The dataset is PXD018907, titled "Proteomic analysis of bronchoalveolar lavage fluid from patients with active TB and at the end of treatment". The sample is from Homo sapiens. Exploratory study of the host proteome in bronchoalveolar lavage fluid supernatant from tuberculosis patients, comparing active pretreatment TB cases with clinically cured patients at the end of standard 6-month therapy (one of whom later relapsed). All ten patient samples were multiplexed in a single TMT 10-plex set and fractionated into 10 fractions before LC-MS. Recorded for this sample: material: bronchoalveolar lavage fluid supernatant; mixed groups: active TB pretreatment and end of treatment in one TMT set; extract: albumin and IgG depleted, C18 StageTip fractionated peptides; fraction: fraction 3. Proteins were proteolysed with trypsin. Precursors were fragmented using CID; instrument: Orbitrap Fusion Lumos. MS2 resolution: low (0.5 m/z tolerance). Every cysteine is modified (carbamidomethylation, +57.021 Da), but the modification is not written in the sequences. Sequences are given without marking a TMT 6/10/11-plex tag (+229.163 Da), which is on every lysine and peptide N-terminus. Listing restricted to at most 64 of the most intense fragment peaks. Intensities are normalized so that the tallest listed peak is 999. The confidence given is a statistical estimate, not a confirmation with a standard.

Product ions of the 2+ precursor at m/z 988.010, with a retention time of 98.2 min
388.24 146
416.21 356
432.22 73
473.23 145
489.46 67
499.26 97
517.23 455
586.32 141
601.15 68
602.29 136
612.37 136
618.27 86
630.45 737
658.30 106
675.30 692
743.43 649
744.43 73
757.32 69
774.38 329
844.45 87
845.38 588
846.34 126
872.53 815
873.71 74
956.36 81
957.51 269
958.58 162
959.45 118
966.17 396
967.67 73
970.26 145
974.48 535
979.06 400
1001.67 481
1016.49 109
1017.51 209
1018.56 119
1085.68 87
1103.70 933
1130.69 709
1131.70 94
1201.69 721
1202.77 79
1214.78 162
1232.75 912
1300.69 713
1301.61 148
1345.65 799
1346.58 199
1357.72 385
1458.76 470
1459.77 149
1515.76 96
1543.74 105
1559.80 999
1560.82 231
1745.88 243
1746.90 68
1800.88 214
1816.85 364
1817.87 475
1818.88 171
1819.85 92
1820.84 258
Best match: WTLLEEEAVGWQER
ID confidence: almost certain
Modified residues: only the fixed ones
Molecular formula: C87[13C]4H136N21[15N]O27
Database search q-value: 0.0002
Source protein: Apolipoprotein B receptor (APOBR, Q0VD83)
Residues: 881-894
Taxon: Homo sapiens
Precursor neutral mass: 1974.005 Da
Fragment assignments: {"388.24": "a1", "416.21": "b1", "432.22": "y3", "489.46": "a2", "499.26": "b2-H2O", "517.23": "b2", "601.15": "y4-NH3", "602.29": "a3", "612.37": "b3-H2O", "618.27": "y4", "630.45": "b3", "658.30": "y5-NH3", "675.30": "y5", "743.43": "b4", "744.43": "b4+i", "757.32": "y6-NH3", "774.38": "y6", "844.45": "a5", "845.38": "y7", "846.34": "y7+i", "872.53": "b5", "873.71": "b5+i", "957.51": "y8-NH3", "958.58": "y8-NH3+i", "974.48": "y8", "979.06": "prec-H2O^2", "1001.67": "b6", "1103.70": "y9", "1130.69": "b7", "1131.70": "b7+i", "1201.69": "b8", "1202.77": "b8+i", "1232.75": "y10", "1300.69": "b9", "1301.61": "b9+i", "1345.65": "y11", "1346.58": "y11+i", "1357.72": "b10", "1458.76": "y12", "1459.77": "y12+i", "1543.74": "b11", "1559.80": "y13", "1560.82": "y13+i", "1800.88": "b13"}